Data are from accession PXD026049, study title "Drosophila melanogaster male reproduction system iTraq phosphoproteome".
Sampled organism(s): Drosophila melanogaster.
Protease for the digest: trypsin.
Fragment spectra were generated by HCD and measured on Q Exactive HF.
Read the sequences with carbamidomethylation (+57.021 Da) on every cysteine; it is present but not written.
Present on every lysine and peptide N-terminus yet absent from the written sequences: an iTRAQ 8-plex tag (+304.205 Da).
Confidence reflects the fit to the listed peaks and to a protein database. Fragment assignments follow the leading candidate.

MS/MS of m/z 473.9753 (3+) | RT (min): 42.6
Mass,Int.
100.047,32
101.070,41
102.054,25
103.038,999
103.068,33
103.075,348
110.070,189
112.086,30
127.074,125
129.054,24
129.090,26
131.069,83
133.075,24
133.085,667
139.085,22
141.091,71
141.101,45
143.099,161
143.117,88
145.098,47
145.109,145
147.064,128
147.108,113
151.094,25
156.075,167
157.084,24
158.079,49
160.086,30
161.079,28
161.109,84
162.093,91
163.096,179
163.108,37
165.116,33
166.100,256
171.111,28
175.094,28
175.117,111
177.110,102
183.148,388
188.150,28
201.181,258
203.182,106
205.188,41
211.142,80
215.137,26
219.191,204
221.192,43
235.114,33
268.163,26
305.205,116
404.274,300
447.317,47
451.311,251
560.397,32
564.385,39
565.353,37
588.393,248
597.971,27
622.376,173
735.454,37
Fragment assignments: y1 +K (451.31), y2 +N (565.35), y3 +G (622.38), y4 +I (735.45), b1 +V (404.27), b3 +AI (588.39), a2 (447.32), a3 (560.40)
Best match: VAIPIGNK, 0.98
PTMs: only the fixed ones
Error: -2.1 ppm
Share of listed intensity explained: 15%